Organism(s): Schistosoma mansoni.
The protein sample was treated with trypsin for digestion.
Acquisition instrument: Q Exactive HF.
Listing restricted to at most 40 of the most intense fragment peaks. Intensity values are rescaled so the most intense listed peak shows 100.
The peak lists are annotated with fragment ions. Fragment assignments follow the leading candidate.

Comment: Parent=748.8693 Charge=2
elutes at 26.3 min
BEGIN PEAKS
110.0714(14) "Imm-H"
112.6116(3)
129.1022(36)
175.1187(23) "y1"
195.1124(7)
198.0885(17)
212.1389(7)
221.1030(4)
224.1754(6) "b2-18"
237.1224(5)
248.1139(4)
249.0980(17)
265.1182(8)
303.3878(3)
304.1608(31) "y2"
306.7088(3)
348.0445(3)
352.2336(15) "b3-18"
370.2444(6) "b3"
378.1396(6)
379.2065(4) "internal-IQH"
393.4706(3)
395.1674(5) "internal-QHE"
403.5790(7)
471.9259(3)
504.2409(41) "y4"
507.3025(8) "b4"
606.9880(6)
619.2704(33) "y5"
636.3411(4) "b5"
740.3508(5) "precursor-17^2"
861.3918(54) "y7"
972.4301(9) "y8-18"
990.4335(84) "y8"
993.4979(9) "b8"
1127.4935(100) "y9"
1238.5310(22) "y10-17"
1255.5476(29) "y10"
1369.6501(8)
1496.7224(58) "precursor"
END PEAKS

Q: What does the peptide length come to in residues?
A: 12 amino acid residues.

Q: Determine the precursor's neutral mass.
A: Applying (m/z − 1.00728) × 2 yields 1495.724 Da.

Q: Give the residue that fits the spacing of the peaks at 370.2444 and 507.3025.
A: A difference of 137.0581 is observed; it matches histidine (H), residue mass 137.0589.

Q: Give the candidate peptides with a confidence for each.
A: KIQHEIEDAEER
Conf.: almost certain
Close rivals: nothing close

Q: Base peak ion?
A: The annotation at m/z 1127.4935 is y9, which stands for the last 9 residues (HEIEDAEER), charge 1+.